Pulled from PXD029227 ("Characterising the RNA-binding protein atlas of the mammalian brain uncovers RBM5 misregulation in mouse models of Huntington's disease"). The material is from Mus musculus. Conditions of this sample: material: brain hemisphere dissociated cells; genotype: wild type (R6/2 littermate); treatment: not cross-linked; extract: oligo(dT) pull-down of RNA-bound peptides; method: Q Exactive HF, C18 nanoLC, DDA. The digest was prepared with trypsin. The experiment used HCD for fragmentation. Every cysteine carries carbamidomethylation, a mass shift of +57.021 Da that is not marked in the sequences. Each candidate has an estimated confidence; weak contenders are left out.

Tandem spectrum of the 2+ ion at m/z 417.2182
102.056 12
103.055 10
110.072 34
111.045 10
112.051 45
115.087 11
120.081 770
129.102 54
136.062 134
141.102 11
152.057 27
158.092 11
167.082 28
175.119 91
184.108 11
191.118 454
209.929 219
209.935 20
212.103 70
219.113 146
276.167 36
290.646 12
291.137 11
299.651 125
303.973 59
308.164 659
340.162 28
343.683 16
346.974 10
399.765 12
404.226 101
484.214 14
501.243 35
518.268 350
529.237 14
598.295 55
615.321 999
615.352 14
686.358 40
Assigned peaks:
* 175.12 = y1 +R
* 276.17 = y2 +T
* 404.23 = y3 +Q
* 518.27 = y4 +N
* 615.32 = y5 +P
* 308.16 = y5++
* 686.36 = y6 +A
* 343.68 = y6++
* 219.11 = b2 +FA
* 158.09 = y1-NH3
* 501.24 = y4-NH3
* 598.30 = y5-NH3
* 299.65 = y5-NH3++
* 191.12 = a2
* 184.11 = int. PN-CO
* 212.10 = int. PN
* 340.16 = int. PNQ
* 120.08 = F immonium
Interpretation: FAPNQTR
Chance of being right: 99%
Alternatives: n/a
Formula: C36H56N12O11; Share of listed intensity explained: 84%; Bonds covered: 6 of 6; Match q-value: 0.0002; Neutral mass: 832.422 Da